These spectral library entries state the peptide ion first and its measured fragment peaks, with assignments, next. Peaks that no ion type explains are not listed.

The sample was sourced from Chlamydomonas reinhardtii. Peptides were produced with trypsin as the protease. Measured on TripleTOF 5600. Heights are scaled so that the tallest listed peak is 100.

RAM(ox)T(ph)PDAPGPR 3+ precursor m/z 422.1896
213.627 , 19 = y4++
272.173 , 6 = y2
312.162 , 6 = y3-NH3
327.128 , 6 = b5++
329.199 , 19 = y3
335.651 , 25 = b6-H3PO4++
371.169 , 38 = b7-H3PO4++
375.182 , 19 = b3
384.642 , 12 = b6++
389.531 , 12 = precursor-H3PO4+++
426.251 , 100 = y4
458.218 , 38 = b4-H3PO4
497.284 , 19 = y5
670.295 , 12 = b6-H3PO4
768.274 , 25 = b6
839.310 , 19 = b7
Confidence: confident, 99%